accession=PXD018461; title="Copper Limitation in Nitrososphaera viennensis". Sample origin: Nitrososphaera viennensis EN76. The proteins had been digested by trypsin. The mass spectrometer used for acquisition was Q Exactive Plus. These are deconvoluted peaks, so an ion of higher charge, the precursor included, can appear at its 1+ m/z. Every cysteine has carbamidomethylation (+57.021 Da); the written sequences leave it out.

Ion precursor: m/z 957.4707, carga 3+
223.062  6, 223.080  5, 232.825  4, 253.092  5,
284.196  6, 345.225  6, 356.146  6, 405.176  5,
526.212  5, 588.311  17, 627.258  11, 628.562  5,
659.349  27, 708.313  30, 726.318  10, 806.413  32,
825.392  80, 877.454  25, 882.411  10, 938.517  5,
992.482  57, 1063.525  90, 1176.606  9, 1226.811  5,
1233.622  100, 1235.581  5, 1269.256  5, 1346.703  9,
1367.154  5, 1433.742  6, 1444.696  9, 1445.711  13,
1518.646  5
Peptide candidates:
1. DHCLTVVGPEESLSLGIADAFANEGLR: 99%
Mods: only the fixed ones; Molecular formula: C123H196N34O43S; Error: -0.5 ppm; Backbone bonds with an ion: 17 of 26; Taxon: Nitrososphaera viennensis; Order taken from the database: D1-H2, C3-L4, P9-L13, N23-E24, G25-R27
Fragment ions: y12 1233.62; y10 1063.53; b7 825.39; y9 992.48; y7 806.41; b6-H2O 708.31; y6 659.35; y8 877.45; y5 588.31; b5 627.26; b8 882.41; b6 726.32; y13 1346.70; y11 1176.61; int. LGI 284.20; y14 1433.74; int. PEE 356.15; y3 345.23; int. ADAF 405.18; b4 526.21; b2 253.09